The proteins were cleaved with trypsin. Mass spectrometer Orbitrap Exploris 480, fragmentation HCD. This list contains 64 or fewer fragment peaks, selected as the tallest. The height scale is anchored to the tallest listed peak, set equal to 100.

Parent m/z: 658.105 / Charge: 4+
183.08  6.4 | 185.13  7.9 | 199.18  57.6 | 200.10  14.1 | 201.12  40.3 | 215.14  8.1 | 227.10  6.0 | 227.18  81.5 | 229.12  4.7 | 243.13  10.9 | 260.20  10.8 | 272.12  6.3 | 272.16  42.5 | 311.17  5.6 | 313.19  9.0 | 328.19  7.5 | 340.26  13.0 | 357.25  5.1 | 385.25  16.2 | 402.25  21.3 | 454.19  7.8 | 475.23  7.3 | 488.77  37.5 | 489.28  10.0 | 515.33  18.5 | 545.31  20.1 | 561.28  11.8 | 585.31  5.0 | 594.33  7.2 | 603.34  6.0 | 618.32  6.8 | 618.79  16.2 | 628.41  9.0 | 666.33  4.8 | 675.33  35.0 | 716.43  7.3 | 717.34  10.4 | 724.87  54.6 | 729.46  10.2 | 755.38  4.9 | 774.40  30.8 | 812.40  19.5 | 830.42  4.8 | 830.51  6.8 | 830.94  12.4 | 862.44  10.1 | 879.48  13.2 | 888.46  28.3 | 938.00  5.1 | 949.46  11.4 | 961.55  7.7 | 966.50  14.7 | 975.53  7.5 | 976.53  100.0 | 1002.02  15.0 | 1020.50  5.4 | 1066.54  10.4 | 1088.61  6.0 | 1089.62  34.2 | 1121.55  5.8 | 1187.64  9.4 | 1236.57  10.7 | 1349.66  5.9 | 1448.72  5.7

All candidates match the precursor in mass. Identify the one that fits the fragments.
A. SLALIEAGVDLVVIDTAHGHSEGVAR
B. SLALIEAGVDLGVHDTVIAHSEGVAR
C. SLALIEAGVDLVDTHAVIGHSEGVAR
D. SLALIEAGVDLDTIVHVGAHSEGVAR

Answer: A
Matching the b and y ions to the spectrum gives 25 for A, 13 for B, 16 for C and 13 for D.

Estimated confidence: 99%
Matched peaks: 185.13 [internal LA]; 201.12 [b2]; 215.14 [internal IE-CO]; 229.12 [internal DL]; 243.13 [internal IE]; 272.12 [internal GVD]; 272.16 [b3]; 328.19 [internal VDL]; 357.25 [a4]; 385.25 [b4]; 402.25 [y4]; 475.23 [y9++]; 561.28 [y11++]; 618.32 [y6]; 618.79 [y12++]; 666.33 [y13-H2O++]; 675.33 [y13++]; 724.87 [y14++]; 755.38 [y7]; 774.40 [y15++]; 812.40 [y8]; 830.94 [y16++]; 888.46 [y17++]; 938.00 [y18++]; 949.46 [y9]; 966.50 [y19++]; 1002.02 [y20++]; 1020.50 [y10]; 1066.54 [y21++]; 1121.55 [y11]; 1236.57 [y12]; 1349.66 [y13]; 1448.72 [y14]
Likely also present: LILPYLDLDLK (2+), giving 227.18 [b2]; 260.20 [y2]; 340.26 [b3]; 603.34 [y5]; 879.48 [y7]; 976.53 [y8]; 1089.62 [y9]